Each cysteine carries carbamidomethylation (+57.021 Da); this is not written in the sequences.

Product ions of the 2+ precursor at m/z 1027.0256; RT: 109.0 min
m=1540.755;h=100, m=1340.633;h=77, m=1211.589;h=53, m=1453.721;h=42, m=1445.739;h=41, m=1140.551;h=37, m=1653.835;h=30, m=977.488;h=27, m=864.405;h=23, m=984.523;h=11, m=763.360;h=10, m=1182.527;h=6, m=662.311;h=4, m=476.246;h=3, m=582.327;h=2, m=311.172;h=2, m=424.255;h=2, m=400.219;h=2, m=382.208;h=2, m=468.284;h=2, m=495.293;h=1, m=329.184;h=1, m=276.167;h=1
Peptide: ASLGALSLEAYLTTGEAETR
ID confidence: 0.99
Other possibilities: none
Mods: none
Precursor error: -0.4 ppm
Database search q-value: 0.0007
Protein: Acetyl-CoA carboxylase 2 (ACACB, O00763)
Position in protein: 194-213
Taxon: Homo sapiens
Residues whose order the peaks leave open: A1-G4, G15-E16, A17-E18, T19-R20
Assigned peaks: 276.167 (y2), 311.172 (b4-18), 329.184 (b4), 382.208 (b5-18), 400.219 (b5), 476.246 (y4), 495.293 (b6-18), 582.327 (b7-18), 662.311 (y6), 763.360 (y7), 864.405 (y8), 977.488 (y9), 1140.551 (y10), 1211.589 (y11), 1340.633 (y12), 1453.721 (y13), 1540.755 (y14), 1653.835 (y15)

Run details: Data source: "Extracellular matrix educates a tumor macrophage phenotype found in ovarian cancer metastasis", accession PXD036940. The material is from Homo sapiens. The sample: clinical group: ovarian cancer metastasis; extract: ECM enrichment, urea solubilization, trypsin digest. Digestion was done with trypsin. Recorded on Q Exactive.